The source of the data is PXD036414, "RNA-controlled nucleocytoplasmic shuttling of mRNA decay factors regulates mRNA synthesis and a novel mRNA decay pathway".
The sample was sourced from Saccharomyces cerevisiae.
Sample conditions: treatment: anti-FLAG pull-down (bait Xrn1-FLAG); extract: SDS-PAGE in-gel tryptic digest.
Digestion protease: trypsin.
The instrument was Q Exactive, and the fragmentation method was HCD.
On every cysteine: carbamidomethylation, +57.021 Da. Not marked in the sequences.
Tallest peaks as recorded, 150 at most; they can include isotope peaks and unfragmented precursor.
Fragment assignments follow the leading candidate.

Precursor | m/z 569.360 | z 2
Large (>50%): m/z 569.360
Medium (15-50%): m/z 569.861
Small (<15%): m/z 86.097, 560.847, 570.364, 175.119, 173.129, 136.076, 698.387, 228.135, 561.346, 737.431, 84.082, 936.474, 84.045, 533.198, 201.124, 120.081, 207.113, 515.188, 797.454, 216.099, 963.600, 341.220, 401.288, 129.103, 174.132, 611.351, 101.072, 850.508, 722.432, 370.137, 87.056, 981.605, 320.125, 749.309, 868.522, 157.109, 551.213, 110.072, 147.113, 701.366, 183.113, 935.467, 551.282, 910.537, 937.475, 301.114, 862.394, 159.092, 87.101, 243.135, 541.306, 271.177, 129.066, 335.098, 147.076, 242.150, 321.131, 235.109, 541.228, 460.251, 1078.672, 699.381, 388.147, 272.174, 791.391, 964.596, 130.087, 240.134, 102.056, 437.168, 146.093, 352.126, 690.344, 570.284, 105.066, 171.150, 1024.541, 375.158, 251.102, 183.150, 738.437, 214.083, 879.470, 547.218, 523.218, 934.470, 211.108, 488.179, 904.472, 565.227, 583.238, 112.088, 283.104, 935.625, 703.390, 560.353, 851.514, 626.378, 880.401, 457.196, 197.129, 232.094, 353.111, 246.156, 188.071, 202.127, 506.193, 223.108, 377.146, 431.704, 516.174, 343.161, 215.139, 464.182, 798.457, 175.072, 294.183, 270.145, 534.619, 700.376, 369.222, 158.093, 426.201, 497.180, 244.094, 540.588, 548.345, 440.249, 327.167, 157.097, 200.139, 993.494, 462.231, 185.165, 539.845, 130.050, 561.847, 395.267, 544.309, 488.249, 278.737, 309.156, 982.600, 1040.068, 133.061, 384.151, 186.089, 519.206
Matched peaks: 569.360 is prec²⁺; 569.861 is prec²⁺+i; 86.097 is imm L/I; 560.847 is prec-NH3²⁺; 570.364 is prec²⁺+2i; 175.119 is y1; 561.346 is prec-NH3²⁺+i; 737.431 is b7; 84.045 is imm E-H2O; 963.600 is b9; 401.288 is y3; 850.508 is b8; 981.605 is y9; 868.522 is y8; 157.109 is y1-H2O; 87.101 is imm L/I+i; 271.177 is y2-NH3; 964.596 is b9+i; 102.056 is imm E; 738.437 is b7+i; 112.088 is imm R-NH3; 560.353 is prec-H2O²⁺; 851.514 is b8+i; 369.222 is b7²⁺; 158.093 is y1-NH3; 561.847 is prec-NH3²⁺+2i; 982.600 is y9+i
Possible identities:
  RLGPALEILR - 99%
PTMs: none; Elemental formula: C51H92N16O13; Bonds covered: 5 of 9; Protein's organism: Saccharomyces cerevisiae; Measured neutral mass: 1136.705 Da; Order not shown by the fragments: G3-E7